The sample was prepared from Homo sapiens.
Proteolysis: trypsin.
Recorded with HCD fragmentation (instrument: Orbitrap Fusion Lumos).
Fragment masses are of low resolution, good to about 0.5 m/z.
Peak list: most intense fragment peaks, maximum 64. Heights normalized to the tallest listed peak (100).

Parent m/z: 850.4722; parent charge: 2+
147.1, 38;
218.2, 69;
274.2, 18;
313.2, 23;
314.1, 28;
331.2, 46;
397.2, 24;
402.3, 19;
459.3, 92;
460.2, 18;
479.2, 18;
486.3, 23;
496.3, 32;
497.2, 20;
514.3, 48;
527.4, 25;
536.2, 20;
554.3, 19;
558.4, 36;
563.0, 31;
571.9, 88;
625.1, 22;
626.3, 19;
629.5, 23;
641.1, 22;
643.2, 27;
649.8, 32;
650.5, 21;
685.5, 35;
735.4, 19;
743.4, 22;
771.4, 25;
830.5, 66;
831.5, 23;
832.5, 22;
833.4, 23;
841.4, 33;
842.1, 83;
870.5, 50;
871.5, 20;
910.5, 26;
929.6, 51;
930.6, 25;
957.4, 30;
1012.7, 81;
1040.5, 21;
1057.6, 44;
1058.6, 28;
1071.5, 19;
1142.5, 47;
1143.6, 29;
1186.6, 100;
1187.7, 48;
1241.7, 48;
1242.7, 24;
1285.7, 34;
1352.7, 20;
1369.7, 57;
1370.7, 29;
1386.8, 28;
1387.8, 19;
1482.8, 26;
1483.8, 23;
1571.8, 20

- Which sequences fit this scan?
  1) KGQTVEQVSNAVGALAK [99%]

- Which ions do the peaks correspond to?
  147.1 (y1), 218.2 (y2), 331.2 (y3), 402.3 (y4), 459.3 (y5), 558.4 (y6), 629.5 (y7), 743.4 (y8), 830.5 (y9), 929.6 (y10), 1057.6 (y11), 1186.6 (y12), 1285.7 (y13), 1386.8 (y14), 1571.8 (y16), 314.1 (b3), 514.3 (b5), 771.4 (b7), 870.5 (b8), 957.4 (b9), 479.2 (b9²⁺), 1071.5 (b10), 1142.5 (b11), 571.9 (b11²⁺), 1241.7 (b12), 1369.7 (b14), 685.5 (b14²⁺), 1482.8 (b15), 313.2 (y3-H2O), 1040.5 (y11-NH3), 397.2 (b4-H2O), 496.3 (b5-H2O), 626.3 (b6-NH3), 1352.7 (b14-NH3), 486.3 (a5), 643.2 (b6 or y13²⁺), 841.4 (p-H2O²⁺), 460.2 (y5 iso1), 831.5 (y9 iso1), 871.5 (b8 iso1), 930.6 (y10 iso1), 1058.6 (y11 iso1), 1143.6 (b11 iso1), 1187.7 (y12 iso1), 1242.7 (b12 iso1), 1370.7 (b14 iso1), 1387.8 (y14 iso1), 1483.8 (b15 iso1)